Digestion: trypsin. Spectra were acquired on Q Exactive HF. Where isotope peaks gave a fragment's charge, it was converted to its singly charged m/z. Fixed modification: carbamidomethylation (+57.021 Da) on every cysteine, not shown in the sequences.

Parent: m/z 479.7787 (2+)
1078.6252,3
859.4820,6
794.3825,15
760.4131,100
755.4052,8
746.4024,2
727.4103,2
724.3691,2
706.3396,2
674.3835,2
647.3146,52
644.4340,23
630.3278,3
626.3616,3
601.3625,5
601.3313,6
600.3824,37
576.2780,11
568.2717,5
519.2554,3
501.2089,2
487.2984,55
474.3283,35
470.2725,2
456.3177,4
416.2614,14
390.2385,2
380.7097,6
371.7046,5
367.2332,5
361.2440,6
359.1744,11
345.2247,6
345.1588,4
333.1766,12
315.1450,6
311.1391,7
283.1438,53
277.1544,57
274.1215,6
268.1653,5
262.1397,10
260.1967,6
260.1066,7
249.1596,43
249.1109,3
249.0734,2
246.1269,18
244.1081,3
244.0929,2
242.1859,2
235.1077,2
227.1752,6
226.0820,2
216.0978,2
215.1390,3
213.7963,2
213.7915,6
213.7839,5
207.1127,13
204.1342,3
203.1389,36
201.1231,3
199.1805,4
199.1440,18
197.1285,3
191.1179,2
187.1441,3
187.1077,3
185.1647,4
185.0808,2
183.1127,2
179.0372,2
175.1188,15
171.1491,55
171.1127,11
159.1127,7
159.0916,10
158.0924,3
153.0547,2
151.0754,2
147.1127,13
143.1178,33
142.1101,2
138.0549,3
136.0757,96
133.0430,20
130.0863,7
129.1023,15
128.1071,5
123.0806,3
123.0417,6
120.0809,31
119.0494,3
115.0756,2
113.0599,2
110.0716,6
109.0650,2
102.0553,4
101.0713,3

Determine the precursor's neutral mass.
By the relation M = (m/z − 1.00728) × 2, M is 957.543 Da.

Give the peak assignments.
175.12 y1 +R; 345.22 y3 +GL; 416.26 y4 +A; 487.30 y5 +A; 600.38 y6 +I; 760.41 y7 +C; 380.71 y7(2+); 859.48 y8 +V; 199.14 b2 +VV; 359.17 b3 +C; 158.09 y1-17; 470.27 y5-17; 171.15 a2; 345.16 CIA internal; 133.04 imm. C(cam)

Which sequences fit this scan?
VVCIAAGLR
P(correct): 0.99
Other contenders: none in contention